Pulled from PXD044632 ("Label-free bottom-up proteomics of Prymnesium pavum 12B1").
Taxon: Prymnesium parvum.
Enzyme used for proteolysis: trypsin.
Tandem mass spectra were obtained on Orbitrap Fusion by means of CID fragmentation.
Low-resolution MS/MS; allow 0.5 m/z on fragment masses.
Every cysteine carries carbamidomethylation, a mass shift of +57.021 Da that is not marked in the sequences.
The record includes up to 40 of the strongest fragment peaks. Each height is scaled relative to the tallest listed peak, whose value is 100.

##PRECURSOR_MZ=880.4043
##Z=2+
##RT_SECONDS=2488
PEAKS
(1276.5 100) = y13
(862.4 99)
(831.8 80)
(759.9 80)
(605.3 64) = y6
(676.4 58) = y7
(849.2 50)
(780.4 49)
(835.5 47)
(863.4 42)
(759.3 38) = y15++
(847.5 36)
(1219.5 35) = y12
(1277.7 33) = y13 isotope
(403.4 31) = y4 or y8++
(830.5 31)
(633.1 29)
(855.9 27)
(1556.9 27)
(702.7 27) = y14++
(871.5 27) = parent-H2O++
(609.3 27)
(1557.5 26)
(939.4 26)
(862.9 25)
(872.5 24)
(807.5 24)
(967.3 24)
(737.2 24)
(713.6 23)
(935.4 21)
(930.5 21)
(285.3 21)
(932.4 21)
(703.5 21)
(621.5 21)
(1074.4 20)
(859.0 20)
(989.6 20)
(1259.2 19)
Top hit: ELLQGNGDQEASDAQGK
Conf.: near certain
PTMs: none
Molecular formula: C70H114N22O31
Calculated mass: 1758.8020 Da
Error: -4.5 ppm
Intensity explained: 29%
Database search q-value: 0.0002
Species: Prymnesium parvum
Neutral mass: 1758.794 Da
Stretches of unproven order: E1-L2, N6-E10, S12-K17